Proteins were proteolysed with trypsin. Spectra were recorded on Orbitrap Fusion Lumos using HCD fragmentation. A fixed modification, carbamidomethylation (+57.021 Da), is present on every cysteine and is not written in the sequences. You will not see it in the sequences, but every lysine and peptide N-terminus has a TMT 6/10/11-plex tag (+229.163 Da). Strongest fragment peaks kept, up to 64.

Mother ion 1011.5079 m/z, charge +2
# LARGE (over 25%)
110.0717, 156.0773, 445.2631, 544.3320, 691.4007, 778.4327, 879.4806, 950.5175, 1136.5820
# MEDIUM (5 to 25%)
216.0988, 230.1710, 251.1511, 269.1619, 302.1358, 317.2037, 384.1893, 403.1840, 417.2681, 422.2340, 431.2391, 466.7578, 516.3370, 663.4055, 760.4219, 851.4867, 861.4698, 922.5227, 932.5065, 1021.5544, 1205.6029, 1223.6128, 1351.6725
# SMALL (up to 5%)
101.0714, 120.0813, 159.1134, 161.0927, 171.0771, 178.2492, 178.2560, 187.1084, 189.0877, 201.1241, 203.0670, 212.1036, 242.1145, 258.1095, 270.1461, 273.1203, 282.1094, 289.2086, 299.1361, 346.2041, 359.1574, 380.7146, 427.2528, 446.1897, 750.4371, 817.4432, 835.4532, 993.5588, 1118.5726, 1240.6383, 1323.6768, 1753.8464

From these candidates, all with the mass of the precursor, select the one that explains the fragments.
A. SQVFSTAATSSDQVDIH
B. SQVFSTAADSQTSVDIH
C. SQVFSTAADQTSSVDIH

B. The counts of b and y ions that match are 12 for A, 15 for B and 13 for C.

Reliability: 0.99
Assignments: immonium Q = 101.0714, immonium H = 110.0717, immonium F = 120.0813, y1 = 156.0773, internal SV-CO = 159.1134, internal ST-CO = 161.0927, internal ST-H2O = 171.0771, internal SV = 187.1084, internal ST = 189.0877, internal DS = 203.0670, internal SQ = 216.0988, whole tag = 230.1710, y2-H2O = 251.1511, internal AAD = 258.1095, y2 = 269.1619, a1 = 289.2086, internal SVD = 302.1358, b1 = 317.2037, internal TAAD = 359.1574, y3 = 384.1893, internal TSVD = 403.1840, a2 = 417.2681, b2-H2O = 427.2528, b2 = 445.2631, a3 = 516.3370, b3 = 544.3320, a4 = 663.4055, b4 = 691.4007, a5 = 750.4371, b5-H2O = 760.4219, b5 = 778.4327, a6 = 851.4867, b6-H2O = 861.4698, b6 = 879.4806, a7 = 922.5227, b7-H2O = 932.5065, b7 = 950.5175, a8 = 993.5588, b8 = 1021.5544, b9-H2O = 1118.5726, b9 = 1136.5820, b10-H2O = 1205.6029, b10 = 1223.6128, a11 = 1323.6768, b11 = 1351.6725, b15 = 1753.8464